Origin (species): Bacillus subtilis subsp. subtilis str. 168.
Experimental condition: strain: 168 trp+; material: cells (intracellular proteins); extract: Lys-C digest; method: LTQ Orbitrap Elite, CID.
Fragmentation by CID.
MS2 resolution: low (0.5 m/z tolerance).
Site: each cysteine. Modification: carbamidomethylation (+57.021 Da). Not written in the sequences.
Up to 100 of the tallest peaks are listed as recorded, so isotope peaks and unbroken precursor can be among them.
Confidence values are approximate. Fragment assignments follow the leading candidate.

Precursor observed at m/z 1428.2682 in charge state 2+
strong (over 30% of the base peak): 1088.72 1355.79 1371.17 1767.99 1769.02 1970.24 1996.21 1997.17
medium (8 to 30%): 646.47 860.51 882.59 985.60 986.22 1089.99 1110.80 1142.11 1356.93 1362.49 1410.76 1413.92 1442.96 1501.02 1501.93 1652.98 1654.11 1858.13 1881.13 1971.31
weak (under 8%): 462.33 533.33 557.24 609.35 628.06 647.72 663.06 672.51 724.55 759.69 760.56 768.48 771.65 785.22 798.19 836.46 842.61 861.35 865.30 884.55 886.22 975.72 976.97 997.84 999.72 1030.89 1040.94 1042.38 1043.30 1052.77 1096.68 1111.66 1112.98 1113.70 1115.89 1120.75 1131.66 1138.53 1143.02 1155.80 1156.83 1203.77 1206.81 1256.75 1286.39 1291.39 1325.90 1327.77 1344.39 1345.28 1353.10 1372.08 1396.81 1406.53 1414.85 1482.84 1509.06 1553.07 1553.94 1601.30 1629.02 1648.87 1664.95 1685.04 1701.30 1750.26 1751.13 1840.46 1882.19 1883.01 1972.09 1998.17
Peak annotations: y4 462.33, y5 +A 533.33, y6 +I 646.47, y7 +I 759.69, y8 +T 860.51, y9 +D 975.72, y10 +I 1088.72, y11 +D 1203.77, y13 +PL 1413.92, y14 +S 1501.02, y18 1970.24, y18^2+ 985.60, y19^2+ +D 1043.30, y21^2+ +VV 1142.11, y22^2+ +E 1206.81, y26^2+ 1371.17, b7 672.51, b10 +VDL 999.72, b11 +R 1155.80, b12 +T 1256.75, b13 +V 1355.79, b14 +S 1442.96, b16 +PL 1652.98, b17 +D 1767.99, b18 +I 1881.13, b19 +D 1996.21, y8-H2O 842.61, y13-NH3 1396.81, y14-H2O 1482.84, y7 13C 760.56, y8 13C 861.35, b13 13C 1356.93, y14 13C 1501.93, b16 13C 1654.11, b17 13C 1769.02, b18 13C 1882.19, y18 13C 1971.31, b19 13C 1997.17
Candidates, best first:
  DGISAEVVDLRTVSPLDIDTIIASVEK (near certain, 99%)
Precursor error: +1.5 ppm | Bond coverage: 19 of 26 | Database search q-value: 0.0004 | Taxon: Bacillus subtilis | Observed mass: 2854.522 Da | Order not shown by the fragments: G2-A5, P15-L16, S24-K27